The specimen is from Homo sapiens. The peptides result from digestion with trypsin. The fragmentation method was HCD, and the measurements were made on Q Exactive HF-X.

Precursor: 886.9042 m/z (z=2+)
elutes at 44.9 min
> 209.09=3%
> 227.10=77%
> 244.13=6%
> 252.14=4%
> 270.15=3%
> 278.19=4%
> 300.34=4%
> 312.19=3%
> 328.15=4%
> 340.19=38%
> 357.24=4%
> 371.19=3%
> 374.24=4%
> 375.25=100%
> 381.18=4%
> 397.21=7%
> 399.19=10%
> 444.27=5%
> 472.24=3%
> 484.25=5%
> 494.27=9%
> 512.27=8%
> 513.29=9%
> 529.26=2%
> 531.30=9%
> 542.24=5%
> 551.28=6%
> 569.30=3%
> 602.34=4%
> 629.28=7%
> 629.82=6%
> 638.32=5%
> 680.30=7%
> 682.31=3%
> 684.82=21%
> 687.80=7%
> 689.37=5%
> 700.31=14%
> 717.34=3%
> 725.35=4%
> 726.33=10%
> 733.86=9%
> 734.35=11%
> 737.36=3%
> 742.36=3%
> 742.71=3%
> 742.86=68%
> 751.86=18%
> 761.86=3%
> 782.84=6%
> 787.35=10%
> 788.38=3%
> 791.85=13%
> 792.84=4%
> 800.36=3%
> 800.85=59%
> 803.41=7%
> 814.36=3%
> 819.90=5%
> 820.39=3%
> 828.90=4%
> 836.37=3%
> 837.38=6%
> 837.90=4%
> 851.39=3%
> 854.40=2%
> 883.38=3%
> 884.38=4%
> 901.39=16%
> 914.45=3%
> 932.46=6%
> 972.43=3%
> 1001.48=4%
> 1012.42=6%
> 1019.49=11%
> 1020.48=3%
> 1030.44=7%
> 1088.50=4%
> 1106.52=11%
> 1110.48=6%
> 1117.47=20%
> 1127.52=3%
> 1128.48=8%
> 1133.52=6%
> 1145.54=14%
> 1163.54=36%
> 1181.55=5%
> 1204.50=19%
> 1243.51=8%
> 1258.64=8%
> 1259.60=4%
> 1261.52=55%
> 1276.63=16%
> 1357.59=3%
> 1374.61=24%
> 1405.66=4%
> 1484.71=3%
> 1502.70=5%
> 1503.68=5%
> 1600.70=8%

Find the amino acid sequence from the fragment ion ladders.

Precursor (2+) at m/z 886.9042: neutral mass 1771.794 Da.

y ladder as read from the C-terminus, with water plus a proton (19.018) as the base:
y? 278.19: +259.17 = unidentified residues
y? 375.25: +97.06 = P
y? 542.24: +166.99 = S(+79.97)
y? 629.28: +87.04 = S
y? 700.31: +71.03 = A
y? 787.35: +87.04 = S
y? 901.39: +114.04 = N
y? 1030.44: +129.05 = E
y? 1117.47: +87.03 = S
y? 1204.50: +87.03 = S
y? 1261.52: +57.02 = G
y? 1374.61: +113.09 = L/I
y? 1600.70: +226.09 = a gap consistent with E + P
Going from the last y ion to the whole peptide (MH+): 172.10 = a gap consistent with A + T

Series: b; read from: N-terminus; start: a proton (1.007):
b? 270.15: +269.14 = unidentified residues
b? 399.19: +129.04 = E
b? 512.27: +113.08 = L/I
b? 569.30: +57.03 = G

Across the two ladders, b 270.15 to the complement of y 1600.70: 97.04 = P

The steps fix (172.10 Da)PELGSSENSASS[Phospho]P(259.17 Da), where a mass stands for residues that they leave open. L is written for L/I.

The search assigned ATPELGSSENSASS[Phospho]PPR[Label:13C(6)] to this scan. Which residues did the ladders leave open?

Gap 172.10 -> AT (172.085)
Gap 259.17 -> PR[Label:13C(6)] (259.174)
Calculated mass 1771.772 Da; observed 1771.794 Da.

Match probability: 0.90
Marked peaks: 209.09 = int PE-H2O; 227.10 = int PE; 252.14 = b3-H2O; 270.15 = b3; 278.19 = y2; 328.15 = int TPE; 340.19 = int PEL; 357.24 = y3-H2O; 371.19 = a4; 375.25 = y3; 381.18 = b4-H2O; 397.21 = int PELG; 399.19 = b4; 444.27 = y4-H3PO4; 484.25 = int PELGS; 494.27 = b5-H2O; 512.27 = b5; 531.30 = y5-H3PO4; 542.24 = y4; 551.28 = b6-H2O; 569.30 = b6; 602.34 = y6-H3PO4; 629.28 = y5; 638.32 = b7-H2O; 682.31 = y6-H2O; 687.80 = y13++; 689.37 = y7-H3PO4; 700.31 = y6; 725.35 = b8-H2O; 751.86 = y15-H3PO4++; 787.35 = y7; 791.85 = y15-H2O++; 800.85 = y15++; 803.41 = y8-H3PO4; 837.90 = prec-H3PO4++; 851.39 = y16++; 854.40 = b9-H2O; 883.38 = y8-H2O; 884.38 = y8-NH3; 901.39 = y8; 932.46 = y9-H3PO4; 1012.42 = y9-H2O; 1019.49 = y10-H3PO4; 1030.44 = y9; 1106.52 = y11-H3PO4; 1117.47 = y10; 1163.54 = y12-H3PO4; 1204.50 = y11; 1243.51 = y12-H2O; 1261.52 = y12; 1276.63 = y13-H3PO4; 1357.59 = y13-NH3; 1374.61 = y13; 1405.66 = y14-H3PO4; 1600.70 = y15